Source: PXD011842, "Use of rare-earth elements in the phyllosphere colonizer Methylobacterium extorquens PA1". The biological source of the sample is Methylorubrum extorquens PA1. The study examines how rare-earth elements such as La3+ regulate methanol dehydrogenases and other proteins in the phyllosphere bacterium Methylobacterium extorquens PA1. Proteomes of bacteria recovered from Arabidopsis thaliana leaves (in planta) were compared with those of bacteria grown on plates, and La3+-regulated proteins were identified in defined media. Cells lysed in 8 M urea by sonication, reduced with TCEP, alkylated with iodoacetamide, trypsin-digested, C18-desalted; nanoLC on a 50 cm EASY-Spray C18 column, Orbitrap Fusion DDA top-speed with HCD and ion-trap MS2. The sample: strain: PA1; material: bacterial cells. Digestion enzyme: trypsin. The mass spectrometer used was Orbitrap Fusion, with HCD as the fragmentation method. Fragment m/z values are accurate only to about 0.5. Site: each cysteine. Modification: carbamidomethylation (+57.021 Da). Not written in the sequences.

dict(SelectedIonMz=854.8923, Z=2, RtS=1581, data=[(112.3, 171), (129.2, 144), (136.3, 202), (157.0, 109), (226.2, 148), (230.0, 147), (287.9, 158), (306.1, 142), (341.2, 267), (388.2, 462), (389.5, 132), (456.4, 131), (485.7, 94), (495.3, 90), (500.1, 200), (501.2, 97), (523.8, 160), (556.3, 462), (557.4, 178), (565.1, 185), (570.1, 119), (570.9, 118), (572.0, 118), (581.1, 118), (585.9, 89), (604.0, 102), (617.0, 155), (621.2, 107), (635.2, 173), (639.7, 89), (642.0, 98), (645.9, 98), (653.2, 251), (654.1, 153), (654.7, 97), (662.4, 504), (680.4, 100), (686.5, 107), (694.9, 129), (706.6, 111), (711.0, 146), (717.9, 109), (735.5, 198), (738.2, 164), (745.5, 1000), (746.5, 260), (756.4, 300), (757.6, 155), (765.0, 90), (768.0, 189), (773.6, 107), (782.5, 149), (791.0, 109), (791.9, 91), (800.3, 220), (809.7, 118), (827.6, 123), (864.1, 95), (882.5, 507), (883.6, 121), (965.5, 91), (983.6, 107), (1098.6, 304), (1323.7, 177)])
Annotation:
m/z 129.2: a2 or y1-H2O
m/z 157.0: b2
m/z 388.2: y4
m/z 556.3: y6
m/z 557.4: y6 13C
m/z 662.4: y13++
m/z 882.5: y9
m/z 883.6: y9 13C
m/z 965.5: y10-H2O
m/z 983.6: y10
m/z 1098.6: y11
m/z 1323.7: y13
What it could be:
1. GVNDPQDTPNDPAPSGK (prob. 0.90)
Formula: C70H109N21O29; Calculated mass: 1707.7700 Da; Mass error: +0.0 ppm; Explained intensity: 28%; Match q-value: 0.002; From protein: MotB family protein (KEC54_03470, A0AAX3WGJ7); Position in protein: 76-92; Order not fixed by the main ion series: G1-V2, N3-D4, P5-Q6, P9-D11, P12-A13, P14-K17